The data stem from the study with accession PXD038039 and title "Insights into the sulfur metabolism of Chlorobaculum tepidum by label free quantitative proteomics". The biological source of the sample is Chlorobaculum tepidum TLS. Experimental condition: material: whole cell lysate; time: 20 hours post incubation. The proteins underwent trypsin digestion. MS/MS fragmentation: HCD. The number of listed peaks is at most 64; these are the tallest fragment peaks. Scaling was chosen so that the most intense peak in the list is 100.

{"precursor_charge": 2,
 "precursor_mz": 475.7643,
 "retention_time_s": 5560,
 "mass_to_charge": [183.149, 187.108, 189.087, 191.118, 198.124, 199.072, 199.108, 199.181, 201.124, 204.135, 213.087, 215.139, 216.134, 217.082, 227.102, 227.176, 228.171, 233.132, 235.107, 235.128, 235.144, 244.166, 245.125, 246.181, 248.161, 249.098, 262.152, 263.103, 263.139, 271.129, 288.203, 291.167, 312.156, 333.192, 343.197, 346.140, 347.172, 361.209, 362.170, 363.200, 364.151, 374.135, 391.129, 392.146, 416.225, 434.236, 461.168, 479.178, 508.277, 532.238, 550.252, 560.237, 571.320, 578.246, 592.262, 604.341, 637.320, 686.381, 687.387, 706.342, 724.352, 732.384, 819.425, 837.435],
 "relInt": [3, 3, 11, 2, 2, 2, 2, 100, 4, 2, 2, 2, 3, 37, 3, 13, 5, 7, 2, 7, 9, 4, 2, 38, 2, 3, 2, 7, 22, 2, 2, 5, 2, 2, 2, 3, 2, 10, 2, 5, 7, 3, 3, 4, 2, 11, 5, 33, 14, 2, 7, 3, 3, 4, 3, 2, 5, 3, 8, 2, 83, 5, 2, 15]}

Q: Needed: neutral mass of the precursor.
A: In daltons, 949.514, from (m/z − 1.00728) × 2.

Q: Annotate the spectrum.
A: 246.181 y2, 361.209 y3, 508.277 y4, 637.320 y5, 724.352 y6, 837.435 y7, 227.176 b2, 228.171 y2-H2O, 343.197 y3-H2O, 706.342 y6-H2O, 819.425 y7-H2O, 199.181 a2, 189.087 int SE-CO, 199.072 int SE-H2O, 201.124 int IS, 217.082 int SE, 235.107 int FD-CO, 263.103 int FD, 346.140 int SEF-H2O, 362.170 int FDV, 364.151 int SEF, 374.135 int EFD-H2O, 392.146 int EFD, 479.178 int SEFD

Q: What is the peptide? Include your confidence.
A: LISEFDVK
Estimated confidence: 99%
Next best: nothing close

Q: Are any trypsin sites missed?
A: None present.

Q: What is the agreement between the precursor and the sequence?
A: The calculated value is m/z 475.7633, and the resulting error is +2.1 ppm.

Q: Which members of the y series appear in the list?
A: y2, y3, y4, y5, y6 and y7.